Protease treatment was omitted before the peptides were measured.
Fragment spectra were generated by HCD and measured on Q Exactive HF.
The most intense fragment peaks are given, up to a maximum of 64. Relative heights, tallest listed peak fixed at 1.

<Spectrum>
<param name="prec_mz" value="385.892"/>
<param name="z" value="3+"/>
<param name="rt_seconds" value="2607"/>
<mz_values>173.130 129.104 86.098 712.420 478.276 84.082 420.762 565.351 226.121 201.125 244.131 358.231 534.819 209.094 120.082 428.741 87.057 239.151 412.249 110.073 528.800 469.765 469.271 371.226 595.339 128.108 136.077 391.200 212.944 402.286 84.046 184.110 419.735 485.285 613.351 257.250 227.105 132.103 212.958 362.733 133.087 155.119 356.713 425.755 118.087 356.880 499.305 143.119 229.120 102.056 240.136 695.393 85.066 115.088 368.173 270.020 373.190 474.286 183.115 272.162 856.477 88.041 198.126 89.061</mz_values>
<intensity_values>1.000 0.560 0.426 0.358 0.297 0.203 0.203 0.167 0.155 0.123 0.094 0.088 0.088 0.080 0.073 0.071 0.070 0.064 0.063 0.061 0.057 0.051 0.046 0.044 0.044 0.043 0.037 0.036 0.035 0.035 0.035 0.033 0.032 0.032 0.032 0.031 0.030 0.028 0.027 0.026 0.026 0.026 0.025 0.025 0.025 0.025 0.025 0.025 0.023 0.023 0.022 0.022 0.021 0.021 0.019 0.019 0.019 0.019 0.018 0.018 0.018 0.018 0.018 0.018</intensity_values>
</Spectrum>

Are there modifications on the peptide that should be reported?
None to report.

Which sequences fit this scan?
SLDKFYRKV (99%)

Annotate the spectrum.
[(84.08, "K-NH3 immonium"), (86.10, "L/I immonium"), (88.04, "D immonium"), (118.09, "y1"), (120.08, "F immonium"), (136.08, "Y immonium"), (173.13, "a2"), (183.12, "b2-H2O"), (201.13, "b2"), (229.12, "int. LD"), (244.13, "int. DK"), (356.71, "y5 2+"), (356.88, "y8 3+"), (391.20, "int. DKF"), (402.29, "y3"), (412.25, "y6-NH3 2+"), (420.76, "y6 2+"), (469.27, "y7-H2O 2+"), (469.77, "y7-NH3 2+"), (478.28, "y7 2+"), (534.82, "y8 2+"), (565.35, "y4"), (595.34, "int. KFYR"), (695.39, "y5-NH3"), (712.42, "y5")]